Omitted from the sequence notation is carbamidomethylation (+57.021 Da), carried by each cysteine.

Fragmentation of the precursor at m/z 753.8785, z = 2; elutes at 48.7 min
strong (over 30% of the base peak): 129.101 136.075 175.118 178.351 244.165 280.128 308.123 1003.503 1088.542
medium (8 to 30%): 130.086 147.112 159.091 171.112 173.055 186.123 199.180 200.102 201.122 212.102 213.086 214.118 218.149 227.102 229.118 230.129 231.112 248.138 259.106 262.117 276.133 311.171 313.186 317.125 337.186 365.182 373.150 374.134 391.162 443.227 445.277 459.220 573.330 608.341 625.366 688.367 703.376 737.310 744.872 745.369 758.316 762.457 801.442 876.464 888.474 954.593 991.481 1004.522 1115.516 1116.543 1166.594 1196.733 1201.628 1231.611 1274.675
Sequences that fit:
1. QFDLDSLDQNLAK (confidence 0.50)
2. QFDIDSLDQNLAK (confidence 0.50)
Neutral mass: 1505.742 Da
Marked peaks for the leading candidate: 129.101 = y1-H2O+ | 1003.503 = y9+ | 147.112 = y1+ | 248.138 = a2+ | 201.122 = y2-NH3+ | 888.474 = y8+ | 373.150 = b3-H2O+ | 745.369 = prec-H2O++ iso1 | 374.134 = b3-NH3+ | 1231.611 = y11+ | 688.367 = y6+ | 218.149 = y2+ | 744.872 = prec-H2O++ | 259.106 = b2-NH3+ | 573.330 = y5+ | 801.442 = y7+ | 391.162 = b3+ | 276.133 = b2+ | 130.086 = y1-NH3+ | 445.277 = y4+

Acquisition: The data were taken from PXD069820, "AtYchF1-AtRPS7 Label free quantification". Sample origin: Arabidopsis thaliana. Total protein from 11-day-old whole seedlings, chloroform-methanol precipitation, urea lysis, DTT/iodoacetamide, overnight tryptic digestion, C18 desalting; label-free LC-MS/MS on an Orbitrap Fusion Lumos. Recorded for this sample: material: whole seedlings; time: 11 days old. For digestion, trypsin was used. Mass spectrometer Orbitrap Fusion Lumos, fragmentation HCD.